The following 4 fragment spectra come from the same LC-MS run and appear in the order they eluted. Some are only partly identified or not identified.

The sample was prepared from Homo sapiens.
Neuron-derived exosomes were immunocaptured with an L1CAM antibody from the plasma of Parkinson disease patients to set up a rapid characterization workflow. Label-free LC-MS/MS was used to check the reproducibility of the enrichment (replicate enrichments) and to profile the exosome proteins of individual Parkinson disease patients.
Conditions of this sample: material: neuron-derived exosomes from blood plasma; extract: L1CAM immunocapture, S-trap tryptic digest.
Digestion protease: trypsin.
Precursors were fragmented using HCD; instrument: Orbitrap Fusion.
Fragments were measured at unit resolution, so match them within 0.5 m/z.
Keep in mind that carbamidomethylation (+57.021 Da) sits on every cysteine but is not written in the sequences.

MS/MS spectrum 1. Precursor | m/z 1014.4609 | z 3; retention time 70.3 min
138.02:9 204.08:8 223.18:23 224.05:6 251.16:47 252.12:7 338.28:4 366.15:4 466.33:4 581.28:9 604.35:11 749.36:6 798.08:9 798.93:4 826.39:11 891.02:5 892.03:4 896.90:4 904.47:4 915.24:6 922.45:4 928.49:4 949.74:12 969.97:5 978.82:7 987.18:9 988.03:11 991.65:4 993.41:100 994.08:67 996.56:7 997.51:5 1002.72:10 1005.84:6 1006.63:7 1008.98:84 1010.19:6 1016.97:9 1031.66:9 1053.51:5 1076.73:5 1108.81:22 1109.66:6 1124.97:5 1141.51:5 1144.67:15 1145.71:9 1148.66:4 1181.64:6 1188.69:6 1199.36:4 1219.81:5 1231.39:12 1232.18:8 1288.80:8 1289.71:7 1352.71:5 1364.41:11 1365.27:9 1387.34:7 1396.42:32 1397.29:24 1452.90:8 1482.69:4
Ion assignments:
a(2) 223.18
b(2) 251.16
b(3) 338.28
b(4) 466.33
b(5) 581.28
y(6) 604.35
b(8) 826.39
b(17)++ 949.74
y(17)++ 988.03
b(10)-NH3 993.41
y(10) 1031.66
y(20)++ 1108.81
y(11) 1144.67
y(11) M+1 1145.71
b(22)++ 1219.81
y(23)++ 1231.39
y(24)++ 1288.80
y(26)++ 1396.42
y(27)++ 1452.90
Likeliest peptide: HLSQDTGSPSGM(+15.99)RPWEDLPSQDTGSPSR (confidence 95%)
Modifications: oxidation on M12
Chemical formula: C125H193N39O48S
Species: Homo sapiens
Order not shown by the fragments: T6-S8, P9-G11, M12-D17, P19-D22, T23-R28

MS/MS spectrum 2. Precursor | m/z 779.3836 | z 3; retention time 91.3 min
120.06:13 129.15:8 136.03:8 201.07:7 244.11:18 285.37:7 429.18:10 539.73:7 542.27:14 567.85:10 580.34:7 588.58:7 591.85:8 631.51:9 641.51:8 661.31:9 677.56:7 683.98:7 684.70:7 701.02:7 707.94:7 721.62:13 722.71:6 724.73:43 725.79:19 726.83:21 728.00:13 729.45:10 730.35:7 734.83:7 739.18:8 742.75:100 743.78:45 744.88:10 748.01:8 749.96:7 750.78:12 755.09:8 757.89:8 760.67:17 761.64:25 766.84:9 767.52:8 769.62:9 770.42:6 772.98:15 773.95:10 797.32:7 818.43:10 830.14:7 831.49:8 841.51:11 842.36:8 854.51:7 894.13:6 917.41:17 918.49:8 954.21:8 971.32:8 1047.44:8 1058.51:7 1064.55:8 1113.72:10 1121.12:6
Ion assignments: none
Likeliest peptide: unknown

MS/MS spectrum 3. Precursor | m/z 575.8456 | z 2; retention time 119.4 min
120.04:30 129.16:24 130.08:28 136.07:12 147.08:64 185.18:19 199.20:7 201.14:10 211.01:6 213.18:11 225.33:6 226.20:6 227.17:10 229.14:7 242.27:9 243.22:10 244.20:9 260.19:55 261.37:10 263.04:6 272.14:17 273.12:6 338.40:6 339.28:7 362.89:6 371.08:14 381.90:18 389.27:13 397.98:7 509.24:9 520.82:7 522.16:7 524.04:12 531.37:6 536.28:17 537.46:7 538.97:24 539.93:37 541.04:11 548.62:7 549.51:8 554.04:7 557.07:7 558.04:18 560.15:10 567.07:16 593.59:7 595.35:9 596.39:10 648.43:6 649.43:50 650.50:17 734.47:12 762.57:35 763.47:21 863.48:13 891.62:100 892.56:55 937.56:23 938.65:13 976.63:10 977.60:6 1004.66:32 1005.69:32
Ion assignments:
y(1)-H2O 129.16
y(1)-NH3 130.08
y(1) 147.08
a(2) 185.18
b(2) 213.18
y(2)-H2O 242.27
y(2)-NH3 243.22
y(2) 260.19
b(7)++ 381.90
y(3) 389.27
prec-H2O++ 567.07
b(6) 649.43
b(6) M+1 650.50
b(7) 762.57
b(7) M+1 763.47
b(8) 891.62
b(8) M+1 892.56
b(9) 1004.66
Likeliest peptide: LVHEIGLELK (confidence 95%)
Modifications: none
Chemical formula: C53H91N13O15
Species: Homo sapiens
Order not shown by the fragments: L1-V2, H3-G6

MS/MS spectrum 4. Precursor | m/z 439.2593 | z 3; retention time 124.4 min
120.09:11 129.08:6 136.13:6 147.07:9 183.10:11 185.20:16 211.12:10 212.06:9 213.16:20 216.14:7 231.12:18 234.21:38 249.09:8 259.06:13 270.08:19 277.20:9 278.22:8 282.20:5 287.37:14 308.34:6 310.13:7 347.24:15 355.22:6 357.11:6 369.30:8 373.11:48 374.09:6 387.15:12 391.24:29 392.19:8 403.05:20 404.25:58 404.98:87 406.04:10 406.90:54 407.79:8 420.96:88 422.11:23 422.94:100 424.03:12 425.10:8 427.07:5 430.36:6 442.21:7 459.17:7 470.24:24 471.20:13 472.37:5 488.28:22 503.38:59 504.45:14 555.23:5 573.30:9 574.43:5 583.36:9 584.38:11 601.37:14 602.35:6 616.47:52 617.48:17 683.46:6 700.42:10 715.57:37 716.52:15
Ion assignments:
immonium F 120.09
y(1)-H2O 129.08
y(1) 147.07
y(2)-H2O 216.14
y(2) 234.21
a(2) 249.09
b(2) 277.20
y(3) 347.24
b(3) 391.24
b(3) M+1 392.19
y(4) 404.25
b(4)-H2O 470.24
b(4) 488.28
y(5) 503.38
y(5) M+1 504.45
b(5)-H2O 583.36
b(5) 601.37
b(5) M+1 602.35
y(6) 616.47
y(6) M+1 617.48
b(6) 700.42
y(7) 715.57
y(7) M+1 716.52
Likeliest peptide: EFNPLVIVGLSK (confidence 99%)
Modifications: none
Chemical formula: C62H102N14O17
Species: Homo sapiens
Order not shown by the fragments: E1-F2